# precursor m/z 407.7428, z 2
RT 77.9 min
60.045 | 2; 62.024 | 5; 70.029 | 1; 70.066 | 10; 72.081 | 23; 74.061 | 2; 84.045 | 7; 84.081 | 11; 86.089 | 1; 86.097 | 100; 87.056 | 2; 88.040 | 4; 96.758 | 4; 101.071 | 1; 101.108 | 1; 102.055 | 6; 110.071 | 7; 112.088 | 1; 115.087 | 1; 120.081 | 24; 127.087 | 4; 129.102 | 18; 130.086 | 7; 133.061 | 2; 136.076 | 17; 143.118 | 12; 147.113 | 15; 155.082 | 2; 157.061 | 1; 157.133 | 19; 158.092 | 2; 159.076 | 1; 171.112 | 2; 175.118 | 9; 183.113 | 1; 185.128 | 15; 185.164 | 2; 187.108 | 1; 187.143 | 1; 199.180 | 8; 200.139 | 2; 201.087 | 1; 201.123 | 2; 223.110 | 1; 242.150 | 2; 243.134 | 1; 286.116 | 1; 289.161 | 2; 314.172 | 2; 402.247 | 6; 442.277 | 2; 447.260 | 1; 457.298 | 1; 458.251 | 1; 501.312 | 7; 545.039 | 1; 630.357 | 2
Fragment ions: y1 +R = 175.118, y2 +N = 289.161, y3 +L = 402.247, y4 +V = 501.312, y5 +E = 630.357, b2 +LA = 185.128, b3 +E = 314.172, y1-NH3 = 158.092, a2 = 157.133, internal AE = 201.087, immonium V = 72.081, immonium E-H2O = 84.045, immonium L/I = 86.097, immonium N = 87.056, immonium E = 102.055, immonium R-NH3 = 112.088
Top hit: LAEVLNR
Certainty: 0.80
Also possible: AIVELNR (0.10)

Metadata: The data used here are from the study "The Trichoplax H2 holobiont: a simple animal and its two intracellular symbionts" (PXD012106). The analysed material came from Trichoplax sp. H2. Experimental condition: material: whole animals. Proteolytic enzyme: trypsin. Recorded with HCD fragmentation (instrument: Q Exactive).